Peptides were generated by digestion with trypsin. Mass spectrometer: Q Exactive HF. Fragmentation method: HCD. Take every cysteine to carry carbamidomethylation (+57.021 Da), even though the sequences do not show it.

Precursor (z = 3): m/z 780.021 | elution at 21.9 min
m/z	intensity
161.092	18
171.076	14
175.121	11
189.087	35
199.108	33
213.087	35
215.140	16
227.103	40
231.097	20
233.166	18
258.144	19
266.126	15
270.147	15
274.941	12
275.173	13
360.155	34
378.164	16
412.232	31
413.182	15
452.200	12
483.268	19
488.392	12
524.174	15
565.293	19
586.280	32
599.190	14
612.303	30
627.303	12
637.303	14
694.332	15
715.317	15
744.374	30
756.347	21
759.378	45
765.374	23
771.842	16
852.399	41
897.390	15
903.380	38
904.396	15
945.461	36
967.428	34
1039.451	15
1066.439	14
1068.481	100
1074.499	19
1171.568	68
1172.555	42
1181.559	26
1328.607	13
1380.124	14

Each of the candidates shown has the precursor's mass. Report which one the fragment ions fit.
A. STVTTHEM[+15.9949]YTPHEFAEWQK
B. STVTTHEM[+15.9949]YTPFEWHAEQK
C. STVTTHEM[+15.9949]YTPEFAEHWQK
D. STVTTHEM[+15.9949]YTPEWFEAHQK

Choice D, STVTTHEM[+15.9949]YTPEWFEAHQK. Matched b and y ions by option: 10 for A, 11 for B, 11 for C and 15 for D.

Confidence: secure, 99%
What each peak is: a(2) at 161.092, b(2)-H2O at 171.076, b(2) at 189.087, y(2)-NH3 at 258.144, b(3)-H2O at 270.147, y(2) at 275.173, y(3) at 412.232, int. PEW at 413.182, b(8) 2+ at 452.200, y(4) at 483.268, y(9) 2+ at 586.280, y(5) at 612.303, b(6) at 627.303, b(7) at 756.347, y(6) at 759.378, b(8) at 903.380, y(7) at 945.461, b(9) at 1066.439, y(8) at 1074.499, y(9) at 1171.568